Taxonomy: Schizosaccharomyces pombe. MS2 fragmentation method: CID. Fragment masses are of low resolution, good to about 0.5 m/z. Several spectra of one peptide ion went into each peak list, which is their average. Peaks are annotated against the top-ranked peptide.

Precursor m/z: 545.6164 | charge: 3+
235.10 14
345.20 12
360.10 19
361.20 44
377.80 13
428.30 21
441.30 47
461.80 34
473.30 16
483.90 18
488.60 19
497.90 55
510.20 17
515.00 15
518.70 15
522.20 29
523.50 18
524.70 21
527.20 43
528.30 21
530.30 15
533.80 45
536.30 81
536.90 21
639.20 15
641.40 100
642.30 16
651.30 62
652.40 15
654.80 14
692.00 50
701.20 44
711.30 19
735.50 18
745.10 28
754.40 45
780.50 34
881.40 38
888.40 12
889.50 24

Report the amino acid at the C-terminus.
Residue: lysine (K).

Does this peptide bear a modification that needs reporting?
Yes. Reportable: oxidation on M13.

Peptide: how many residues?
The peptide has 14 residues.

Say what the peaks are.
b6	641.40
y5	651.30
y8^2	497.90
y7^2	441.30
b7	754.40
y12^2	701.20
y7	881.40
y6	780.50
y4	522.20
b13^2	745.10
b8^2	428.30
b9-18^2	483.90
y13-18^2	735.50
b6 13C	642.30
b2	235.10
b7^2	377.80

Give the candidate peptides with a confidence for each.
FSPPLVITEEDLM(+15.99)K
Match probability: 99%

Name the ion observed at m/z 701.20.
The peak at m/z 701.20 comes from y12^2, that is, the last 12 residues (PPLVITEEDLMK), charge 2+.